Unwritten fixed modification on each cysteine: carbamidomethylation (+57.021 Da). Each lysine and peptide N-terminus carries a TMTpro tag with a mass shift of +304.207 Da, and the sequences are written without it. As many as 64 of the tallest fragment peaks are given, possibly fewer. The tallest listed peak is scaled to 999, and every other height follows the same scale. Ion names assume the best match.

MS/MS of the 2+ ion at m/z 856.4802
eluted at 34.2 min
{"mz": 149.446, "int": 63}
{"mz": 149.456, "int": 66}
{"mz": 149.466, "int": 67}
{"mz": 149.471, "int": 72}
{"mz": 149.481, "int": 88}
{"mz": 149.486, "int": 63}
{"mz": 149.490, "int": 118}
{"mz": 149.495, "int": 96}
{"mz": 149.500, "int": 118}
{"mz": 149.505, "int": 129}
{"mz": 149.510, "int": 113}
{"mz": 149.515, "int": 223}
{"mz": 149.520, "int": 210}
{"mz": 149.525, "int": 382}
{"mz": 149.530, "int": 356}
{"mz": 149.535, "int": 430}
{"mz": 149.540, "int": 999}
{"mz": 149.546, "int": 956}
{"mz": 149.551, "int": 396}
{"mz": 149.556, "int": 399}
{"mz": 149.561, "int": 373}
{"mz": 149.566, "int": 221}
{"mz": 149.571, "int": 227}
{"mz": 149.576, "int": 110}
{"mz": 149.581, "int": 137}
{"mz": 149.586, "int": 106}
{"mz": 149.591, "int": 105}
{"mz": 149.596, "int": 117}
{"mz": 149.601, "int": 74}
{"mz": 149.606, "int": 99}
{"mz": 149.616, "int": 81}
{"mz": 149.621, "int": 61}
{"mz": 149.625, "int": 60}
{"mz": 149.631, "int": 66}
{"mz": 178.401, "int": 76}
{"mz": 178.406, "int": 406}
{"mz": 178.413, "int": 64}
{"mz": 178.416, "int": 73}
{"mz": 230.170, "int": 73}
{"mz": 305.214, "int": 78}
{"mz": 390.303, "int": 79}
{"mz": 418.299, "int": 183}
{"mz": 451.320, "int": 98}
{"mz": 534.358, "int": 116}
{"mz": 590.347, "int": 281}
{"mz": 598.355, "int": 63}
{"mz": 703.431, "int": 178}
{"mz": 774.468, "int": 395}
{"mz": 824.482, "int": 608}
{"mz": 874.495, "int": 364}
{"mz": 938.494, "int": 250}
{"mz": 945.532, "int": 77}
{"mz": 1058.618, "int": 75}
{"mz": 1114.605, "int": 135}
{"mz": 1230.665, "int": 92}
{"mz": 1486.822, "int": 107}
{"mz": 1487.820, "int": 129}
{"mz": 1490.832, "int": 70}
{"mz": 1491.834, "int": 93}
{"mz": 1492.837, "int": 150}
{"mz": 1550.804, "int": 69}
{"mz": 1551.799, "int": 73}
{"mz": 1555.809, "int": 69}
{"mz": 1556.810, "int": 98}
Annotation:
* 451.320 = y1 +K
* 598.355 = y2 +M[Oxidation]
* 938.494 = y5 +PQD
* 418.299 = b1 +I
* 590.347 = b3 +GD
* 703.431 = b4 +L
* 774.468 = b5 +A
* 1114.605 = b8 +PQD
* 534.358 = y2-CH4SO
* 874.495 = y5-CH4SO
* 945.532 = y6-CH4SO
* 1058.618 = y7-CH4SO
* 1230.665 = y9-CH4SO
* 390.303 = a1
* 824.482 = prec-CH4SO++
* 305.214 = intact tag
Best match: IGDLAPQDM[Oxidation]K (90%)
Modified residues: oxidation on M9
Elemental formula: C62[13C]14H128N14[15N]4O23S
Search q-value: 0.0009
Stretches of unproven order: G2-D3, P6-D8

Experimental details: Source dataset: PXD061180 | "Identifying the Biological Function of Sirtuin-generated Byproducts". Source species: Homo sapiens. Sample details: strain: HCT116; material: cell lysate; extract: soluble fraction after 48-58 °C heat gradient; multiplexed treatments: water control, O-acetyl-ADP-ribose, ADP-ribose, nicotinamide, NAD, AMP (1 mM each). The proteins had been digested by trypsin. Instrument = Orbitrap Fusion Lumos; fragmentation = HCD.